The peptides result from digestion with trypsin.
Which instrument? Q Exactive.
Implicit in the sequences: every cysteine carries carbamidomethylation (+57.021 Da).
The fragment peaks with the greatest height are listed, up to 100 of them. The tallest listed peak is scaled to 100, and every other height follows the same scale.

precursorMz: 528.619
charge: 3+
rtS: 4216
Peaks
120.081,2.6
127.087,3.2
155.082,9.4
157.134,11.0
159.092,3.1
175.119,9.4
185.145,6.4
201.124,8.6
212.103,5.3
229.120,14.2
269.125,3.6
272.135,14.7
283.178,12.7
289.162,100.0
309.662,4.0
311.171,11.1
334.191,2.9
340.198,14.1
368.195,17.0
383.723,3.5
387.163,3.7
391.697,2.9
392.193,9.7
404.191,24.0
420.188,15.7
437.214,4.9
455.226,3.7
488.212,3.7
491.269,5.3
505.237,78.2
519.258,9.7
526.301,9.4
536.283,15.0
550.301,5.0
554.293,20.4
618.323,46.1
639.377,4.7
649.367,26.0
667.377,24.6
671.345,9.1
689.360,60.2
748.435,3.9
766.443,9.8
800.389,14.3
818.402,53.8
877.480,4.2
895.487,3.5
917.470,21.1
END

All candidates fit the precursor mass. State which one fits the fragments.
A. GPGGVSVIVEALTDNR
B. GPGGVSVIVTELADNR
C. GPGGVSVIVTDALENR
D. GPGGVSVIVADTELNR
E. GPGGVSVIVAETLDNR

A fits best.

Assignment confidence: 99%
What each peak is: 127.087 is a2; 155.082 is b2; 175.119 is y1; 201.124 is internal VE-CO; 212.103 is b3; 229.120 is internal VE; 269.125 is b4; 272.135 is y2-NH3; 289.162 is y2; 309.662 is y5++; 311.171 is internal PGGV; 340.198 is a5; 368.195 is b5; 387.163 is y3-NH3; 404.191 is y3; 437.214 is b6-H2O; 455.226 is b6; 488.212 is y4-NH3; 505.237 is y4; 526.301 is a7; 536.283 is b7-H2O; 554.293 is b7; 618.323 is y5; 649.367 is b8-H2O; 667.377 is b8; 671.345 is y6-H2O; 689.360 is y6; 748.435 is b9-H2O; 766.443 is b9; 800.389 is y7-H2O; 818.402 is y7; 877.480 is b10-H2O; 895.487 is b10; 917.470 is y8